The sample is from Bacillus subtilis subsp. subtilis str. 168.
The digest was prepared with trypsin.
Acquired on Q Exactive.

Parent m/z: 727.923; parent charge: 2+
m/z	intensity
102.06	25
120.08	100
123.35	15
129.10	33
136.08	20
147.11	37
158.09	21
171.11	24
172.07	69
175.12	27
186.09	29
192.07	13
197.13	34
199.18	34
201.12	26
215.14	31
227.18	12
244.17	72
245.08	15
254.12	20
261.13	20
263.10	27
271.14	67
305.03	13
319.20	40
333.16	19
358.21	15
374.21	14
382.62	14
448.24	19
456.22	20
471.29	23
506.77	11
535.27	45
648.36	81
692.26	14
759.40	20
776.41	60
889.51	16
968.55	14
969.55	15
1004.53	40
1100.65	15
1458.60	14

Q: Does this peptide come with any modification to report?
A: Reportable modification: yes; oxidation on M3.

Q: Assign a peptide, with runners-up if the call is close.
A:
#1 ILM[Oxidation]LAAQNILNPK | 0.99

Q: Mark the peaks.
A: {"129.10": "y1-H2O", "147.11": "y1", "199.18": "a2", "227.18": "b2", "244.17": "y2", "358.21": "y3", "374.21": "b3", "471.29": "y4", "968.55": "y9", "969.55": "y9 M+1"}

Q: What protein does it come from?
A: DNA-directed RNA polymerase subunit beta' (rpoC, P37871), residues 471 to 483.

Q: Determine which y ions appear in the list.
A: y1, y2, y3, y4 and y9.

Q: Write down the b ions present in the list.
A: b2 and b3.